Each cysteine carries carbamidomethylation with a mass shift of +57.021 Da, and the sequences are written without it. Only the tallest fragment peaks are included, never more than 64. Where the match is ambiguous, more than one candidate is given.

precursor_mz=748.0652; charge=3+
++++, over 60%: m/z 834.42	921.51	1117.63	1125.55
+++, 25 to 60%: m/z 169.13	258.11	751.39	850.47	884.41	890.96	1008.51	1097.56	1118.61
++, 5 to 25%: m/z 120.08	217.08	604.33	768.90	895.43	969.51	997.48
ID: AGELQYTVLQPVAVFSEAAVK and a sodium ion in place of a proton (+21.982 Da), position not fixed by the fragments
Match probability: 40%
Precursor neutral mass: 2241.174 Da
Matched peaks: 120.08 Imm-F, 604.33 y6+, 751.39 y7+, 850.47 y8+, 884.41 b8+, 921.51 y9+, 997.48 b9+, 1097.56 a10+, 1117.63 y11+, 1125.55 b10+

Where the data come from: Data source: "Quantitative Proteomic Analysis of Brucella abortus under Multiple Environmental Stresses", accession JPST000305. organism=Brucella abortus. Sample details: strain: 104-M; material: cells. The protease used was trypsin. Acquisition was done on Q Exactive.